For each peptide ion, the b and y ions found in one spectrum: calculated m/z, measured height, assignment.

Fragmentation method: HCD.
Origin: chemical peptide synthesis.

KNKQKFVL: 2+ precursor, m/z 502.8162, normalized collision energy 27
• {132.102, 8} = y1
• {231.170, 14} = y2
• {243.145, 6} = b2
• {387.735, 10} = b6^2
• {437.269, 100} = b7^2
• {438.769, 6} = y7^2
• {499.299, 5} = b4
• {506.334, 9} = y4
• {627.394, 9} = b5
• {762.487, 12} = y6
• {774.462, 13} = b6
• {873.531, 6} = b7
• {876.530, 24} = y7

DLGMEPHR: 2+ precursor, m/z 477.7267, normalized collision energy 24
• {175.119, 7} = y1
• {229.118, 25} = b2
• {286.140, 25} = b3
• {312.178, 2} = y2
• {335.160, 2} = y5^2
• {363.671, 32} = y6^2
• {409.231, 41} = y3
• {417.180, 5} = b4
• {420.213, 12} = y7^2
• {538.273, 27} = y4
• {546.223, 5} = b5
• {669.314, 12} = y5
• {726.335, 100} = y6
• {780.334, 2} = b7

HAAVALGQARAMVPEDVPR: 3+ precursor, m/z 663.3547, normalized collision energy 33
• {175.119, 11} = y1
• {186.124, 1} = y3^2
• {209.103, 57} = b2
• {272.172, 8} = y2
• {280.140, 14} = b3
• {371.240, 37} = y3
• {379.209, 7} = b4
• {450.246, 5} = b5
• {486.267, 6} = y4
• {589.317, 2} = b12^2
• {638.851, 4} = b13^2
• {712.362, 9} = y6
• {713.367, 11} = y13^2
• {769.909, 9} = y14^2
• {805.428, 28} = y15^2
• {809.412, 7} = b16^2
• {854.962, 27} = y16^2
• {890.480, 100} = y17^2
• {925.999, 71} = y18^2
• {942.471, 1} = y8
• {1013.508, 2} = y9
• {1240.647, 2} = y11

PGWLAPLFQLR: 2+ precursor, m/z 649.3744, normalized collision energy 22
• {155.081, 3} = b2
• {175.119, 2} = y1
• {341.161, 23} = b3
• {454.245, 29} = b4
• {525.282, 66} = b5
• {563.330, 3} = y4
• {572.337, 9} = y9^2
• {773.467, 100} = y6
• {844.504, 50} = y7
• {957.588, 19} = y8
• {1143.667, 4} = y9
• {1200.689, 5} = y10

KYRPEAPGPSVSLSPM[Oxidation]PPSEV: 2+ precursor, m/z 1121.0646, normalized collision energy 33
• {431.214, 9} = y4
• {448.267, 4} = b3
• {528.266, 100} = y5
• {674.362, 4} = b5
• {675.302, 1} = y6
• {735.391, 5} = b14^2
• {745.399, 7} = b6
• {772.355, 11} = y7
• {783.917, 1} = b15^2
• {857.435, 4} = b16^2
• {859.387, 3} = y8
• {899.473, 1} = b8
• {905.961, 2} = b17^2
• {998.004, 1} = b19^2
• {1062.525, 2} = b20^2
• {1182.627, 3} = b11
• {1382.743, 2} = b13
• {1469.775, 4} = b14

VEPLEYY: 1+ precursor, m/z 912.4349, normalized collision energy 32
• {182.081, 56} = y1
• {229.118, 55} = b2
• {326.171, 34} = b3
• {345.145, 34} = y2
• {439.255, 29} = b4
• {474.187, 11} = y3
• {568.298, 27} = b5
• {587.271, 6} = y4
• {684.324, 100} = y5
• {731.361, 6} = b6

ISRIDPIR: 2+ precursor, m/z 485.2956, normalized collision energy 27
• {175.119, 19} = y1
• {341.698, 1} = b6^2
• {357.224, 4} = b3
• {385.256, 98} = y3
• {470.309, 1} = b4
• {500.283, 2} = y4
• {585.336, 100} = b5
• {613.367, 3} = y5
• {682.388, 2} = b6
• {795.472, 9} = b7

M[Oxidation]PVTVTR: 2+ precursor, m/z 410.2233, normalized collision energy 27
• {175.119, 14} = y1
• {245.095, 17} = b2
• {276.167, 49} = y2
• {336.706, 37} = y6^2
• {344.164, 18} = b3
• {375.235, 38} = y3
• {445.212, 1} = b4
• {476.283, 100} = y4
• {575.351, 67} = y5
• {672.404, 70} = y6